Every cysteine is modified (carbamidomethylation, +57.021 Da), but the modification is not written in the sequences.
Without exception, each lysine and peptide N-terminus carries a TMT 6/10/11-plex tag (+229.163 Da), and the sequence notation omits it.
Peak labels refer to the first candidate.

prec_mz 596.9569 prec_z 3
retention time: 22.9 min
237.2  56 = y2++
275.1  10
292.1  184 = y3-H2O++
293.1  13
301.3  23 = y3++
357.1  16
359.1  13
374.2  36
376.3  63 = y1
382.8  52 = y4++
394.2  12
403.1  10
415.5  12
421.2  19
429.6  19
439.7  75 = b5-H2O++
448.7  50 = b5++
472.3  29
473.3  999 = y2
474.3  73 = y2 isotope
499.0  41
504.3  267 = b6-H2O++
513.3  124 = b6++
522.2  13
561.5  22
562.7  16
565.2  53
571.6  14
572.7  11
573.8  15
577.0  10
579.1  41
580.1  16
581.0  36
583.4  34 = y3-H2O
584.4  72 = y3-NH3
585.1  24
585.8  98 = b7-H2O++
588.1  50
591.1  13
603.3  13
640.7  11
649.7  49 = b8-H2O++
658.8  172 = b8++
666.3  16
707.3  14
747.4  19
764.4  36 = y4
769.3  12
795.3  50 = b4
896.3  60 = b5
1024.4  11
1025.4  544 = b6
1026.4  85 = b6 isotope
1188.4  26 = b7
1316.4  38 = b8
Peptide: CEM[+15.9949]ETEYQPK
Certainty: 99%
Elemental formula: C70[13C]8H123N15[15N]2O26S2; Precursor error: +0.7 ppm; Explained intensity: 83%; Bond coverage: 6 of 9; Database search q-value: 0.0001; Protein match: PPP2R1A-PPP2R2A-interacting phosphatase regulator 1 (PABIR1, Q96E09); Protein positions: 206-215; Organism: Homo sapiens; Observed mass: 1787.849 Da

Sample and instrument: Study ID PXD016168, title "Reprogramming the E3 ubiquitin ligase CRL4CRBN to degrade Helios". Sample species: Homo sapiens. Proteolysis: trypsin. Spectra were acquired by CID fragmentation; the instrument was Orbitrap Fusion Lumos. Fragment tolerance: 0.5 m/z.